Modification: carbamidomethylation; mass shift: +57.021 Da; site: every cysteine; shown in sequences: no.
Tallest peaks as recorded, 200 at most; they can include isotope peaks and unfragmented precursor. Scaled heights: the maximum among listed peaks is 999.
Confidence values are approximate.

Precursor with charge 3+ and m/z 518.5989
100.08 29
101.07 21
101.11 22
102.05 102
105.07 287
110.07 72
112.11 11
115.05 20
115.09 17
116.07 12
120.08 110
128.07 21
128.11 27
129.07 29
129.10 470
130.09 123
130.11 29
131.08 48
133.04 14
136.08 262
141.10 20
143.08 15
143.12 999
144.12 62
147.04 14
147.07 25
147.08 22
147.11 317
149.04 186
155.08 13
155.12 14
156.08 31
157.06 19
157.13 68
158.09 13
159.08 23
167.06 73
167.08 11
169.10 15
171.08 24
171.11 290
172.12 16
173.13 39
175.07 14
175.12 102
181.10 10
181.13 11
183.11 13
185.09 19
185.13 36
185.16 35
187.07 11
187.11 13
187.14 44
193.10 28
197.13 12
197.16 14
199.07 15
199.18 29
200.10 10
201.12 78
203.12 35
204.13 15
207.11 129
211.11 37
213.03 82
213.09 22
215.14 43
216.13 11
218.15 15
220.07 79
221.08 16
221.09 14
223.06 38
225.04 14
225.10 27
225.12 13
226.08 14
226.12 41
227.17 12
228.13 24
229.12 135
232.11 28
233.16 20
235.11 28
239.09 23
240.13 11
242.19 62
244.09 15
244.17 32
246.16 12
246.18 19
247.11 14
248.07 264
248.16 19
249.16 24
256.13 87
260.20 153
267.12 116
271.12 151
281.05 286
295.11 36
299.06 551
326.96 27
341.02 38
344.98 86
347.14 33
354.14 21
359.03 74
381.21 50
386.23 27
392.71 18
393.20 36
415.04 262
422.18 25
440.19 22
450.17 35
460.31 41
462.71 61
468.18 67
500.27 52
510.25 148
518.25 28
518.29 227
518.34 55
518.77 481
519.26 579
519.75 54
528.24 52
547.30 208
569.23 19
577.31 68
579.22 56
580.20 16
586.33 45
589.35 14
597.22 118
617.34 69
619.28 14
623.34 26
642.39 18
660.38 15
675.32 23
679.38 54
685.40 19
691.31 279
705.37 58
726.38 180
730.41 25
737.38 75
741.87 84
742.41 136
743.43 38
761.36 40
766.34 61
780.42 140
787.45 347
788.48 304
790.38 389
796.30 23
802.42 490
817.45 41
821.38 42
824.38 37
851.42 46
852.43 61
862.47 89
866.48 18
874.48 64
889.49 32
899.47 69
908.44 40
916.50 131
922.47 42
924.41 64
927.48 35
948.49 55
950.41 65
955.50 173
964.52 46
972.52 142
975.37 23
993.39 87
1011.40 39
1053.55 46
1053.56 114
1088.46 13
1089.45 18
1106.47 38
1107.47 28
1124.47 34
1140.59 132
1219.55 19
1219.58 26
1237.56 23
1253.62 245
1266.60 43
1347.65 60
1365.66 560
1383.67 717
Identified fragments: 147.11 y_1, 260.20 y_2, 187.14 y_3++, 460.31 y_4, 589.35 y_5, 787.45 y_7, 916.50 y_8, 1053.56 y_9, 1140.59 y_10, 1383.67 y_12, 741.87 y_13++, 171.11 b_2, 129.10 y_1-H2O, 130.09 y_1-NH3, 242.19 y_2-H2O, 899.47 y_8-NH3, 1365.66 y_12-H2O, 143.12 a_2, 354.14 internal SHE, 468.18 internal ENSH, 101.11 imm K, 102.05 imm E, 110.07 imm H, 130.11 y_1-H2O iso1, 144.12 a_2 iso1, 172.12 b_2 iso1
Potential peptides:
1. AVENSHEPTESILK (confidence 99%)
PTMs: none; Formula: C66H108N18O25; Explained intensity: 30%; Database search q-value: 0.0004; Neutral mass: 1552.775 Da; Order not shown by the fragments: E3-N4, P8-T9

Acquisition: Sample species: Nicotiana benthamiana. The protease used was trypsin. Peaks come from MaxQuant's processed lists, in which most multiply charged fragments are given as 1+.